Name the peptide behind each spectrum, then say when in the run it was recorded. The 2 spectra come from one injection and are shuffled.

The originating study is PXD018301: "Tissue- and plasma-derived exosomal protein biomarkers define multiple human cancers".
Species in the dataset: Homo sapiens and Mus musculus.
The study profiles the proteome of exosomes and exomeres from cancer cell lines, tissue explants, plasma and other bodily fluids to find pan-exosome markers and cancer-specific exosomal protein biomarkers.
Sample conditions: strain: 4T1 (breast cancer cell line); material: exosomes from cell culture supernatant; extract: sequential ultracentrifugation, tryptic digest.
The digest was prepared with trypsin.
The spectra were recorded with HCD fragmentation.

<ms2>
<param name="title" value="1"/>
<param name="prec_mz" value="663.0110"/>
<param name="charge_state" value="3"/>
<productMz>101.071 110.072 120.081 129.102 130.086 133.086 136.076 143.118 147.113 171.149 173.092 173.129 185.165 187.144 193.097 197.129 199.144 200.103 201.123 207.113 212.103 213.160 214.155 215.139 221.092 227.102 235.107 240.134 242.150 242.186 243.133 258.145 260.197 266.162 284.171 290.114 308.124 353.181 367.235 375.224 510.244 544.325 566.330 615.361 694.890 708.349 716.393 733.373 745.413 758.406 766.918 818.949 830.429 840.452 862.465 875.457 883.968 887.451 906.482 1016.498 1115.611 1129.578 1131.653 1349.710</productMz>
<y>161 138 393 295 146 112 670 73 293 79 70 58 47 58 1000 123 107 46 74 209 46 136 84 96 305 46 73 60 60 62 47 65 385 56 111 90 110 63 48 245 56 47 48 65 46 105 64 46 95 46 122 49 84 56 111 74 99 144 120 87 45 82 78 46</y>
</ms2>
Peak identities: {"y1": 147.113, "y2": 260.197, "y3": 375.224, "y12++": 716.393, "y13++": 766.918, "y14++": 840.452, "y15++": 883.968, "b2": 221.092, "b3": 308.124, "y1-H2O": 129.102, "y1-NH3": 130.086, "y2-H2O": 242.186, "y4-NH3++": 258.145, "y13-NH3++": 758.406, "y15-NH3++": 875.457, "b3-H2O": 290.114, "a2": 193.097, "internal TA": 173.092, "internal IV-CO": 185.165, "internal SF-CO": 207.113, "internal IV": 213.160, "internal EI-CO": 215.139, "internal SF": 235.107, "internal EI": 243.133, "immonium F": 120.081, "immonium Y": 136.076}
Putative IDs:
1. GYSFTTTAEREIVR(cit)DIK, 85%
2. something else, 15%
Elution time: 57.1 minutes

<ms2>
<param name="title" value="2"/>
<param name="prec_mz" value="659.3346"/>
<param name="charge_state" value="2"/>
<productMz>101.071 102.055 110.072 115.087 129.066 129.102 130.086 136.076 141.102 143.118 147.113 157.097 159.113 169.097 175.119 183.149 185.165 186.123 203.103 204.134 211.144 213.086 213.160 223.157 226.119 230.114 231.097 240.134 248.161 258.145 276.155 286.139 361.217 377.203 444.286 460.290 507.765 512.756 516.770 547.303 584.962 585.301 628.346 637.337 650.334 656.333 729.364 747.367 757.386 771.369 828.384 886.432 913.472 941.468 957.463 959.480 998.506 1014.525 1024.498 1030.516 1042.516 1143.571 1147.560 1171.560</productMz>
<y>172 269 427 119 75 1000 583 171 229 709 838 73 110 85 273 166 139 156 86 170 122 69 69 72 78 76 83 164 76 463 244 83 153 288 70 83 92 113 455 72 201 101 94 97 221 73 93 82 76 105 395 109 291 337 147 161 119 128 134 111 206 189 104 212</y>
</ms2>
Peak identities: {"y1": 147.113, "y2": 276.155, "y3": 377.203, "y5": 547.303, "y9++": 516.770, "y10": 1147.560, "b2": 286.139, "b6": 771.369, "b7": 828.384, "b8": 941.468, "b9": 1042.516, "b10": 1171.560, "y1-H2O": 129.102, "y1-NH3": 130.086, "y9-H2O": 1014.525, "y9-H2O++": 507.765, "b9-H2O": 1024.498, "b9-H2O++": 512.756, "a1": 143.118, "a2": 258.145, "a8": 913.472, "a10": 1143.571, "parent-H2O++": 650.334, "internal AG-CO": 101.071, "internal AG": 129.066, "internal TE-CO": 203.103, "internal TE-H2O": 213.086, "internal TE": 231.097, "immonium E": 102.055}
Putative IDs:
1. (cam)-LDEREAGITEK, 85%
2. something else, 15%
Elution time: 22.3 minutes